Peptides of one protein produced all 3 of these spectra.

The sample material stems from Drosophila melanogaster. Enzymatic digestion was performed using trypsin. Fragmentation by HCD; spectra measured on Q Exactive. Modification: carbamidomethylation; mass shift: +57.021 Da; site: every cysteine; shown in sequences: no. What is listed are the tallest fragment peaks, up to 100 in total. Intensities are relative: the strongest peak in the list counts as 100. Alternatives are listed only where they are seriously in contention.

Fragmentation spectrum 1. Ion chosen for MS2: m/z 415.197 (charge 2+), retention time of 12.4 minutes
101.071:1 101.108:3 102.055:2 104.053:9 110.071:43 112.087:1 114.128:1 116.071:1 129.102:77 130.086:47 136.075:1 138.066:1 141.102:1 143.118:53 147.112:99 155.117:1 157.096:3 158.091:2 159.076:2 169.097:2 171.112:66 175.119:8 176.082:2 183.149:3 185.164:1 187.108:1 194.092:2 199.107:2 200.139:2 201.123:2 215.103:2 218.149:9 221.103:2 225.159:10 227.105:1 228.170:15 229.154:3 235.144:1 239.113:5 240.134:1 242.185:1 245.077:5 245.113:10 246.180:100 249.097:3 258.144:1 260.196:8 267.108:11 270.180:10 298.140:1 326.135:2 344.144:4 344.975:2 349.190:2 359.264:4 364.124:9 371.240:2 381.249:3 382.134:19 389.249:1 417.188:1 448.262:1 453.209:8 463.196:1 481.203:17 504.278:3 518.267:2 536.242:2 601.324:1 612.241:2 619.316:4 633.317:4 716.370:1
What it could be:
1) HEDVMAK: high, 99%
What each peak is:
101.108	Imm-K
102.055	Imm-E
104.053	Imm-M
110.071	Imm-H
129.102	y1-H2O
130.086	y1-NH3
147.112	y1
200.139	y2-H2O
201.123	y2-NH3
218.149	y2
239.113	a2
249.097	b2-H2O
267.108	b2
326.135	internal EDV-H2O
344.144	internal EDV
349.190	y3
364.124	b3-H2O
382.134	b3
448.262	y4
453.209	a4
463.196	b4-H2O
481.203	b4
612.241	b5

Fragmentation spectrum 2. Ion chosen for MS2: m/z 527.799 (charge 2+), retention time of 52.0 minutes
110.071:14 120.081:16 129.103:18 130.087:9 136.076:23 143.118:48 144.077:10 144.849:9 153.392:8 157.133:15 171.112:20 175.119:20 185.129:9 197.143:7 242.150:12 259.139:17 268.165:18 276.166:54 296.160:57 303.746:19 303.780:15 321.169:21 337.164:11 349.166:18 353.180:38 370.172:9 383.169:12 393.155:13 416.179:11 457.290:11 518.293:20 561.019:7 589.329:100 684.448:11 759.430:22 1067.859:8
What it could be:
1) [Gln->pyro-Glu]-QALGIALETR: high, 99%
What each peak is:
143.118	internal LG-CO
157.133	internal AL-CO
171.112	internal LG
175.119	y1
185.129	internal AL
242.150	internal ALG
259.139	y2-NH3
268.165	a3
276.166	y2
296.160	b3
353.180	b4
518.293	y4
589.329	y5
759.430	y7

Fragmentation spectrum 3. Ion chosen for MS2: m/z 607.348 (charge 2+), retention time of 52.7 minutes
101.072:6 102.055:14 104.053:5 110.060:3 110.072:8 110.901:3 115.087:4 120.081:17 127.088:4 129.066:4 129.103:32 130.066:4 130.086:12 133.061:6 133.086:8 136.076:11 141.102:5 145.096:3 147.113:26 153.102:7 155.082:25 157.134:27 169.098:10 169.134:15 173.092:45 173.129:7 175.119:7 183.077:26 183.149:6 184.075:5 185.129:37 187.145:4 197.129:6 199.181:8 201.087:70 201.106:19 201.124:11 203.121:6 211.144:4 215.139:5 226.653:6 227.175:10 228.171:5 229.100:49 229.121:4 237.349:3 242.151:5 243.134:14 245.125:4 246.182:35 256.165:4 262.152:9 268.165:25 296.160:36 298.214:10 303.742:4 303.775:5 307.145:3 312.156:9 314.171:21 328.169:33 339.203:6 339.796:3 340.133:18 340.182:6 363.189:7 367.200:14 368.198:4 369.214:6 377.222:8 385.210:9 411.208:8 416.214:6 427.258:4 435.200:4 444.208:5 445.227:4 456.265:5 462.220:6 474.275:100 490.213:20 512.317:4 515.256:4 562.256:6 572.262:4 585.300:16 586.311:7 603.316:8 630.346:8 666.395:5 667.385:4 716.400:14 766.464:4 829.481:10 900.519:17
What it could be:
1) EAIALLEPMVK: high, 99%
What each peak is:
102.055	a1
104.053	Imm-M
129.103	y1-H2O
130.086	y1-NH3
147.113	y1
157.134	internal AI-CO
173.092	a2
183.077	b2-H2O
185.129	internal AI
199.181	internal LL-CO
201.087	b2
201.106	internal PM-CO
215.139	internal LE-CO
227.175	internal LL
228.171	y2-H2O
229.100	internal PM
243.134	internal LE
246.182	y2
256.165	internal AIA
296.160	b3-H2O
298.214	internal IAL
314.171	b3
328.169	internal PMV
367.200	b4-H2O
377.222	y3
385.210	b4
427.258	internal ALLE
456.265	y4-H2O
474.275	y4
585.300	y5-H2O
603.316	y5
716.400	y6
829.481	y7
900.519	y8
Looks chimeric with: KGVNLPGVPVDLPAVSEK (3+, m/z 607.02): y3 363.189, b5 512.317, y6 630.346, b7 666.395

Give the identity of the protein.
26S proteasome non-ATPase regulatory subunit 1 (Rpn2, Q9V3P6).

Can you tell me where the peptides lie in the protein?
QALGIALETR (149-158), EAIALLEPMVK (682-692), HEDVMAK (737-743).

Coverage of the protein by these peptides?
3%, that is 28 of 1020 residues.